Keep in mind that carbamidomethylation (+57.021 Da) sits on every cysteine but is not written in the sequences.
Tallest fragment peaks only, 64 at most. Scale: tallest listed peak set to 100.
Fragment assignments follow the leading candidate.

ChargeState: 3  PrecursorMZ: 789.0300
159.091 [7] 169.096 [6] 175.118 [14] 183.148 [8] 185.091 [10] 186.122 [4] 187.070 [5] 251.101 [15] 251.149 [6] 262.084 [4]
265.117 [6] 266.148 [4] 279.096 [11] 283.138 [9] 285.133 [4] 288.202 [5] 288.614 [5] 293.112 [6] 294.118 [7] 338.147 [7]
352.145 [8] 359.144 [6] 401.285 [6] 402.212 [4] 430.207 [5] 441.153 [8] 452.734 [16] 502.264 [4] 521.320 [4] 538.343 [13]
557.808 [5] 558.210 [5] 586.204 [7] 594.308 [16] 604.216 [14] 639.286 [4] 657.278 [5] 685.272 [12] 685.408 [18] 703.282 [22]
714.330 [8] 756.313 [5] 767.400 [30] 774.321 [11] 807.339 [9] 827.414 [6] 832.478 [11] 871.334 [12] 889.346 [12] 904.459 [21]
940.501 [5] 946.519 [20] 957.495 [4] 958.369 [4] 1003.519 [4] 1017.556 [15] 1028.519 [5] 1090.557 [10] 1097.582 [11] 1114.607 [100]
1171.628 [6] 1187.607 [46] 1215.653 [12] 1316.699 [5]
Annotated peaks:
y1 +R	175.118
y2 +L	288.202
y3 +L	401.285
y4 +H	538.343
y5 +F	685.408
y6 +F	832.478
y7 +N	946.519
y8 +A	1017.556
y9 +P	1114.607
y9++	557.808
y10 +T	1215.653
y11 +T	1316.699
b2 +(+42.01)-HN	294.118
b3 +M(+15.99)	441.153
b4 +Y	604.216
b5 +V	703.282
b5++	352.145
b6 +A	774.321
b7 +D	889.346
y4-NH3	521.320
y9-NH3	1097.582
b4-H2O	586.204
b5-CH4SO	639.286
b5-H2O	685.272
b6-H2O	756.313
b7-H2O	871.334
int(PA)	169.096
int(AD)	187.070
int(HL)	251.149
int(NM(+15.99))	262.084
int(PAN)	283.138
int(FH)	285.133
int(PANF)	430.207
int(PANFFH)	714.330
Best candidate: (+42.01)-HNM(+15.99)YVADCTTPANFFHLLR
Match probability: 0.90
Calculated mass: 2364.0780 Da
Mass error: -4.1 ppm
Intensity explained: 59%
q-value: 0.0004
From protein: oxoglutarate dehydrogenase (succinyl-transferring) (kgd, A5FKI2)
Organism: Flavobacterium johnsoniae
Residues the ladder does not order: H1-N2

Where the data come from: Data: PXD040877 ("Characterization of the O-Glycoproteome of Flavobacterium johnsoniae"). The sample is from Flavobacterium johnsoniae UW101. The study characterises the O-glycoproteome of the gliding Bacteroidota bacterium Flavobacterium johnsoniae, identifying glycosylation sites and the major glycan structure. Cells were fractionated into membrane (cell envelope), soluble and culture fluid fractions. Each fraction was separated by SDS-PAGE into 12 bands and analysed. Digestion was done with trypsin. Mass spectrometer: Orbitrap Fusion Lumos.